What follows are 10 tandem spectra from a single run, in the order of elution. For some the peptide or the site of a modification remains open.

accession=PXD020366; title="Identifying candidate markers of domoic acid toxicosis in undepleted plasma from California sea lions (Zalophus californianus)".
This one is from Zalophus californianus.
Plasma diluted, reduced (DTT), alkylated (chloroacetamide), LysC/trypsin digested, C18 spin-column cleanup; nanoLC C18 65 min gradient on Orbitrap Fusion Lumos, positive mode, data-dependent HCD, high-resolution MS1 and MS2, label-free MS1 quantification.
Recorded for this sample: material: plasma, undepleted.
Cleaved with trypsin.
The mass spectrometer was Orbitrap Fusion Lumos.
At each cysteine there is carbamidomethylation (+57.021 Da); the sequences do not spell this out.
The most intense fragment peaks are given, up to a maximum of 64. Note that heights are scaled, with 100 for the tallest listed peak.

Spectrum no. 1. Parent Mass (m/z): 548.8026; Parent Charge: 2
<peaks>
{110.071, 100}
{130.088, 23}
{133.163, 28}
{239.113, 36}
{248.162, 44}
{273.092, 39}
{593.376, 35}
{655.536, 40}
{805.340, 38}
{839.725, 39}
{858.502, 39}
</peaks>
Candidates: {"HTTLGPLETK": "low, 55%"}
Fragment ions:
<peaks>
{110.071, 100} [H immonium]
{130.088, 23} [y1-NH3]
{133.163, 28} [unknown]
{239.113, 36} [b2]
{248.162, 44} [y2]
{273.092, 39} [unknown]
{593.376, 35} [unknown]
{655.536, 40} [unknown]
{805.340, 38} [unknown]
{839.725, 39} [unknown]
{858.502, 39} [y8]
</peaks>

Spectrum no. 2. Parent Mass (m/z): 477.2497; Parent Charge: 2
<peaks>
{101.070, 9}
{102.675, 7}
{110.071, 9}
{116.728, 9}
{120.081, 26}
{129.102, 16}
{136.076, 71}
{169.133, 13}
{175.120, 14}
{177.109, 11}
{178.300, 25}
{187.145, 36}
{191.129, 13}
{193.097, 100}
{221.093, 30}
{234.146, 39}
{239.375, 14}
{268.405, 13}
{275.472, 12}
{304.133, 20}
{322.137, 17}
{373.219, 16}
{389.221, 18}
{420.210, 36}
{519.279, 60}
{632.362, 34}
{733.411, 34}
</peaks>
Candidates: {"GYTLVGESK": "high, 90%"}
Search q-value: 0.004
Fragment ions:
<peaks>
{101.070, 9} [unknown]
{102.675, 7} [unknown]
{110.071, 9} [unknown]
{116.728, 9} [unknown]
{120.081, 26} [unknown]
{129.102, 16} [y1-H2O]
{136.076, 71} [Y immonium]
{169.133, 13} [unknown]
{175.120, 14} [unknown]
{177.109, 11} [unknown]
{178.300, 25} [unknown]
{187.145, 36} [unknown]
{191.129, 13} [unknown]
{193.097, 100} [a2]
{221.093, 30} [b2]
{234.146, 39} [y2]
{239.375, 14} [unknown]
{268.405, 13} [unknown]
{275.472, 12} [unknown]
{304.133, 20} [b3-H2O]
{322.137, 17} [b3]
{373.219, 16} [unknown]
{389.221, 18} [unknown]
{420.210, 36} [y4]
{519.279, 60} [y5]
{632.362, 34} [y6]
{733.411, 34} [y7]
</peaks>

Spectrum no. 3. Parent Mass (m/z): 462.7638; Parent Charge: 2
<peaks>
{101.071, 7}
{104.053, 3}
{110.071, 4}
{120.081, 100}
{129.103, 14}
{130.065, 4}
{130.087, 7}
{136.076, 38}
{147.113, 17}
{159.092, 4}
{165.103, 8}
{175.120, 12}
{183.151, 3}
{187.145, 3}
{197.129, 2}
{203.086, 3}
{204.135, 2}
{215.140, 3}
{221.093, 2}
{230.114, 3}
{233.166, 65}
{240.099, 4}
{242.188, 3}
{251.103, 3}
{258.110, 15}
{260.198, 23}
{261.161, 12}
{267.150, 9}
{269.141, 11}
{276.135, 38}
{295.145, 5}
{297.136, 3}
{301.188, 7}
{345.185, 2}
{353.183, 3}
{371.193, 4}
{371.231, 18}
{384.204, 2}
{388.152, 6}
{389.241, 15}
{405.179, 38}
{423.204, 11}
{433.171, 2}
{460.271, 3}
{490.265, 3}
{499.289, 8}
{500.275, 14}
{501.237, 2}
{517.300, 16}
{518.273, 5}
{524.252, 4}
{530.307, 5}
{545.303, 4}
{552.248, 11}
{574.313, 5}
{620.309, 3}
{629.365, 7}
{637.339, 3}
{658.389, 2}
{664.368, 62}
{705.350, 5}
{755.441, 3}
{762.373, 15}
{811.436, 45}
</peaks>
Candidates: {"IFFQELK": "very high, 98%"}
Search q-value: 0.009
Fragment ions:
<peaks>
{101.071, 7} [Q immonium]
{104.053, 3} [unknown]
{110.071, 4} [unknown]
{120.081, 100} [F immonium]
{129.103, 14} [y1-H2O]
{130.065, 4} [unknown]
{130.087, 7} [y1-NH3]
{136.076, 38} [unknown]
{147.113, 17} [y1]
{159.092, 4} [unknown]
{165.103, 8} [unknown]
{175.120, 12} [unknown]
{183.151, 3} [unknown]
{187.145, 3} [unknown]
{197.129, 2} [unknown]
{203.086, 3} [unknown]
{204.135, 2} [unknown]
{215.140, 3} [unknown]
{221.093, 2} [unknown]
{230.114, 3} [int QE-CO]
{233.166, 65} [a2]
{240.099, 4} [int QE-H2O]
{242.188, 3} [y2-H2O]
{251.103, 3} [unknown]
{258.110, 15} [int QE]
{260.198, 23} [y2]
{261.161, 12} [b2]
{267.150, 9} [int FF-CO]
{269.141, 11} [unknown]
{276.135, 38} [int FQ]
{295.145, 5} [int FF]
{297.136, 3} [unknown]
{301.188, 7} [unknown]
{345.185, 2} [unknown]
{353.183, 3} [int QEL-H2O]
{371.193, 4} [int QEL]
{371.231, 18} [y3-H2O]
{384.204, 2} [unknown]
{388.152, 6} [unknown]
{389.241, 15} [y3]
{405.179, 38} [int FQE]
{423.204, 11} [int FFQ]
{433.171, 2} [unknown]
{460.271, 3} [unknown]
{490.265, 3} [unknown]
{499.289, 8} [y4-H2O]
{500.275, 14} [y4-NH3]
{501.237, 2} [unknown]
{517.300, 16} [y4]
{518.273, 5} [b4-H2O]
{524.252, 4} [unknown]
{530.307, 5} [unknown]
{545.303, 4} [unknown]
{552.248, 11} [int FFQE]
{574.313, 5} [unknown]
{620.309, 3} [unknown]
{629.365, 7} [unknown]
{637.339, 3} [unknown]
{658.389, 2} [unknown]
{664.368, 62} [y5]
{705.350, 5} [unknown]
{755.441, 3} [unknown]
{762.373, 15} [unknown]
{811.436, 45} [y6]
</peaks>

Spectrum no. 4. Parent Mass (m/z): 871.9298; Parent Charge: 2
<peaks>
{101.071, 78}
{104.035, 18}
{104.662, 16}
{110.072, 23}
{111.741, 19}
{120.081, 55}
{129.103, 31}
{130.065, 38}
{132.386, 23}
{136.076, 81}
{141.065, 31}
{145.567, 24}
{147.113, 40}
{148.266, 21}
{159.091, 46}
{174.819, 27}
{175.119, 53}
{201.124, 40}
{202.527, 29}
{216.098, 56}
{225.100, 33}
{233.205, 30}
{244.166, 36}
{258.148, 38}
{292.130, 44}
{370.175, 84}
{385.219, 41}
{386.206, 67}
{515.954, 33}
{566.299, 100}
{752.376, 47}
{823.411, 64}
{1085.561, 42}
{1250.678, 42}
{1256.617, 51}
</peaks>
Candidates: no confident match

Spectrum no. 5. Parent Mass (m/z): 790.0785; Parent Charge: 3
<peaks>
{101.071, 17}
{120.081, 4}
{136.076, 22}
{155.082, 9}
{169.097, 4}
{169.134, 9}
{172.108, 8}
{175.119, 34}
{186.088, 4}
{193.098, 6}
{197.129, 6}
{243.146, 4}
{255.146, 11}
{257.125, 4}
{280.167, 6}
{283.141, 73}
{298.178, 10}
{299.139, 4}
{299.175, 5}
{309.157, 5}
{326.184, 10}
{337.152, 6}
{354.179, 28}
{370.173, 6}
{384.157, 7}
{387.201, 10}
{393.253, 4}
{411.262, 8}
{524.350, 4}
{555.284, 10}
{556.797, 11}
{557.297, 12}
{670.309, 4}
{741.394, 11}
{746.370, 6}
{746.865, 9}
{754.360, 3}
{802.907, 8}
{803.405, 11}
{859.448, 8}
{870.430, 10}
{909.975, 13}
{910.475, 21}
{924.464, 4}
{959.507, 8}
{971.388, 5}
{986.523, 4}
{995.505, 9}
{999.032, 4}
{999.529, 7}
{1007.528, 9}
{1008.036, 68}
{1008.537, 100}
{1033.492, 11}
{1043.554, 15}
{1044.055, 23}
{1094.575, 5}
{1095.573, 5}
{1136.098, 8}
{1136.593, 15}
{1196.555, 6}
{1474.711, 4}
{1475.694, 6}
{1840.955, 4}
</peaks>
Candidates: unassigned

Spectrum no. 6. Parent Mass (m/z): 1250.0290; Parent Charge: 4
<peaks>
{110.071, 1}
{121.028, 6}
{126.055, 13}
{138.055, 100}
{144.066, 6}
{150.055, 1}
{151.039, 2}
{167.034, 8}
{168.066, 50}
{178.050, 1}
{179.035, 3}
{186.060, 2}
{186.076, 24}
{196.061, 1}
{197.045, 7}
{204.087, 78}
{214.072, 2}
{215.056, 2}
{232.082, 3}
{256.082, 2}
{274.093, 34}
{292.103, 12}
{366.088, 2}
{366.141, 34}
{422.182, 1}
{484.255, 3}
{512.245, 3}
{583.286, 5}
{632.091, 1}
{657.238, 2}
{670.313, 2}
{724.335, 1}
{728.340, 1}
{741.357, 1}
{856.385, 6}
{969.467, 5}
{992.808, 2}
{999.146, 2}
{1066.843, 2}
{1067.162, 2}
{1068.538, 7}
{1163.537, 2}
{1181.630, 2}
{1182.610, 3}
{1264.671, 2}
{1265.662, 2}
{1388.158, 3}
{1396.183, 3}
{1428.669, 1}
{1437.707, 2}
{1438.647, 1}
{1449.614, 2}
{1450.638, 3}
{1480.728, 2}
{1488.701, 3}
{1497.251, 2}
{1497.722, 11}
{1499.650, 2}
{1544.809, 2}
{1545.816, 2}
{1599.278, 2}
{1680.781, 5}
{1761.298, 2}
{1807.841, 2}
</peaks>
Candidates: unassigned

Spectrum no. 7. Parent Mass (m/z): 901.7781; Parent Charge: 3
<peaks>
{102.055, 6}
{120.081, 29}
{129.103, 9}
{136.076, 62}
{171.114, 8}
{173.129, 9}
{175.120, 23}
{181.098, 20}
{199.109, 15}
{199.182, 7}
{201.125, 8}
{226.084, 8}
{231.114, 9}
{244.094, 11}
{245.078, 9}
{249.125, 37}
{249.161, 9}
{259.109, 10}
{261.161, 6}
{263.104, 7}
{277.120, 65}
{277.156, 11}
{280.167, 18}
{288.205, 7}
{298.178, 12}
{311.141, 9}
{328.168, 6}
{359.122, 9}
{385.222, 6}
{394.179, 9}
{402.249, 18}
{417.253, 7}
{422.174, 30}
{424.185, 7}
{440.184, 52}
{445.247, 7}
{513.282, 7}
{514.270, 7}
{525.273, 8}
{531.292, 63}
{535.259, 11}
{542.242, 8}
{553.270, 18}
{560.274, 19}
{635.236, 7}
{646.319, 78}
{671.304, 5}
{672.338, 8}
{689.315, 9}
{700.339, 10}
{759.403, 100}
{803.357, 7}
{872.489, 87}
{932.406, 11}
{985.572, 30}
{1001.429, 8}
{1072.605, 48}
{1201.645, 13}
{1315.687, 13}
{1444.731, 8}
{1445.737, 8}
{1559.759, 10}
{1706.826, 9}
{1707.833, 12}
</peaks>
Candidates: {"EFYLFPTVFDENESLLLDENIR": "very high, 99%"}
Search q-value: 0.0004
Fragment ions:
<peaks>
{102.055, 6} [a1]
{120.081, 29} [F immonium]
{129.103, 9} [unknown]
{136.076, 62} [Y immonium]
{171.114, 8} [int PT-CO]
{173.129, 9} [int TV-CO]
{175.120, 23} [y1]
{181.098, 20} [int PT-H2O]
{199.109, 15} [int PT]
{199.182, 7} [unknown]
{201.125, 8} [int TV]
{226.084, 8} [int EN-H2O]
{231.114, 9} [unknown]
{244.094, 11} [int EN]
{245.078, 9} [int DE]
{249.125, 37} [a2]
{249.161, 9} [int YL-CO]
{259.109, 10} [b2-H2O]
{261.161, 6} [int LF]
{263.104, 7} [int FD]
{277.120, 65} [b2]
{277.156, 11} [int YL]
{280.167, 18} [int PTV-H2O]
{288.205, 7} [y2]
{298.178, 12} [int PTV]
{311.141, 9} [int FY]
{328.168, 6} [unknown]
{359.122, 9} [int DEN]
{385.222, 6} [y3-NH3]
{394.179, 9} [unknown]
{402.249, 18} [y3]
{417.253, 7} [unknown]
{422.174, 30} [b3-H2O]
{424.185, 7} [unknown]
{440.184, 52} [b3]
{445.247, 7} [int FPTV]
{513.282, 7} [y4-H2O]
{514.270, 7} [y4-NH3]
{525.273, 8} [a4]
{531.292, 63} [y4]
{535.259, 11} [b4-H2O]
{542.242, 8} [unknown]
{553.270, 18} [b4]
{560.274, 19} [int PTVFD]
{635.236, 7} [unknown]
{646.319, 78} [y5]
{671.304, 5} [unknown]
{672.338, 8} [a5]
{689.315, 9} [int PTVFDE]
{700.339, 10} [b5]
{759.403, 100} [y6]
{803.357, 7} [unknown]
{872.489, 87} [y7]
{932.406, 11} [unknown]
{985.572, 30} [y8]
{1001.429, 8} [unknown]
{1072.605, 48} [y9]
{1201.645, 13} [y10]
{1315.687, 13} [y11]
{1444.731, 8} [y12]
{1445.737, 8} [y12 isotope]
{1559.759, 10} [y13]
{1706.826, 9} [y14]
{1707.833, 12} [y14 isotope]
</peaks>

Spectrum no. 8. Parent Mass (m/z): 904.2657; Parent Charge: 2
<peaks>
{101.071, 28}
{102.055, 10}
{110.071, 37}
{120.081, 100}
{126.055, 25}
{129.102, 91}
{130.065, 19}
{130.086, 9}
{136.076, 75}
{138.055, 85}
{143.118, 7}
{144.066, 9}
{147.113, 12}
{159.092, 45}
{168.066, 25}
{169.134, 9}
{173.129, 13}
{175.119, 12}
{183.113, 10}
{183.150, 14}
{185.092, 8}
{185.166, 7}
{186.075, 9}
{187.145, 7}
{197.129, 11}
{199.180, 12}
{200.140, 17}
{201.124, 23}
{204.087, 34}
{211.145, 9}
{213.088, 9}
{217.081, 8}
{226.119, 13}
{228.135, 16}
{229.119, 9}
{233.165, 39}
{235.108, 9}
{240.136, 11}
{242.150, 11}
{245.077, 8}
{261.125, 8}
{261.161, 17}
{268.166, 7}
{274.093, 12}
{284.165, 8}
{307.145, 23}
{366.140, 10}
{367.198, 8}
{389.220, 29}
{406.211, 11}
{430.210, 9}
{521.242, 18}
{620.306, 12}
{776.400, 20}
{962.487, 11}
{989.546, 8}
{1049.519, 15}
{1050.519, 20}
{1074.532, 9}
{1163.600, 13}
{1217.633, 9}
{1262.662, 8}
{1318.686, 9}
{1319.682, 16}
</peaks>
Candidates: unassigned

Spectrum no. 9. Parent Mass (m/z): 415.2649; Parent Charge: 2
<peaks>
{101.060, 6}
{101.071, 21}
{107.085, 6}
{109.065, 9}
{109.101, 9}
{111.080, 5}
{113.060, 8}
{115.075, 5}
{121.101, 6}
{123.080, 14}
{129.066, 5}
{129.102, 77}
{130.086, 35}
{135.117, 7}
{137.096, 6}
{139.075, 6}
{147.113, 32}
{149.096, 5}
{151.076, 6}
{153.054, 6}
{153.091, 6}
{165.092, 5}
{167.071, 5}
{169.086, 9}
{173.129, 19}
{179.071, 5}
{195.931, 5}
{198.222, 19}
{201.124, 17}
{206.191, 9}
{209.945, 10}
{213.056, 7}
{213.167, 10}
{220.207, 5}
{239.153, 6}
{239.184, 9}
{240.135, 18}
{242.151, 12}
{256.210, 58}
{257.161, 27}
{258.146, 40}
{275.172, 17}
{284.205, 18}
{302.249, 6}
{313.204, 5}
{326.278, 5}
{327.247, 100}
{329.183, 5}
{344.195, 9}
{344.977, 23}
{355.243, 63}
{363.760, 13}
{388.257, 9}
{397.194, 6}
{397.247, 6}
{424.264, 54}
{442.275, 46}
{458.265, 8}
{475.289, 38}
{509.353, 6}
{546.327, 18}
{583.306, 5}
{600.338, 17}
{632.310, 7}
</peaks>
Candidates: no confident match

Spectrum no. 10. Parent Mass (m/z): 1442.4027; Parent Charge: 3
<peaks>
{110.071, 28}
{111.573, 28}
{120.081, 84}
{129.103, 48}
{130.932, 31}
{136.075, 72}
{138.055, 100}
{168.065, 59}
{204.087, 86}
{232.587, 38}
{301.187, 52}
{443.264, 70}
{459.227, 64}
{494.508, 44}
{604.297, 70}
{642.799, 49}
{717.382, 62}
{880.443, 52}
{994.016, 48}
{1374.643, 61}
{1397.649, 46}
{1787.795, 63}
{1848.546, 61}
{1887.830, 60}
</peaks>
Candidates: no reliable match